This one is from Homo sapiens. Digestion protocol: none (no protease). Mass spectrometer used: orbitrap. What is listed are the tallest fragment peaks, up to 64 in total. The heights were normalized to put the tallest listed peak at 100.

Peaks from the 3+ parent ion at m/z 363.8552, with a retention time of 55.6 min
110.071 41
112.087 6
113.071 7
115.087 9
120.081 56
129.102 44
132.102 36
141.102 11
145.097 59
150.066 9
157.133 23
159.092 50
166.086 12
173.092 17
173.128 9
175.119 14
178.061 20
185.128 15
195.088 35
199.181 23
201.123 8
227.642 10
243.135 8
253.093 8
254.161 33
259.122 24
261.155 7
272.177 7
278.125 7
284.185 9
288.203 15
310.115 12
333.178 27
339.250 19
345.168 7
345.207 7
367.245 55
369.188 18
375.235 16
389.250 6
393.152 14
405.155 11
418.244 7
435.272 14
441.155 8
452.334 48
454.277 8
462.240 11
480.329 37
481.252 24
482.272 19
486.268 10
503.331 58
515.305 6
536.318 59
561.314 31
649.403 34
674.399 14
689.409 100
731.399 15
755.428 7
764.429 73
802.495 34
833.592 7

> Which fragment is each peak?
166.086 y1 +F, 435.272 y3 +RL, 536.318 y4 +T, 649.403 y5 +I, 764.429 y6 +D, 441.155 b4, 418.244 y3-NH3, 310.115 internal-GHD, 486.268 internal-DITR, 110.071 H immonium, 112.087 R-NH3 immonium, 120.081 F immonium

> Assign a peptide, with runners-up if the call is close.
MGHDITRLF
Chance of being right: 99%

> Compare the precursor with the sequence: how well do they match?
We calculate m/z 363.8552, so the error is +0.1 ppm.

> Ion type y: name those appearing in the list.
y1, y3, y4, y5 and y6.

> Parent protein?
DNA-directed RNA polymerase II subunit RPB1 (POLR2A, P24928), residues 660 to 668.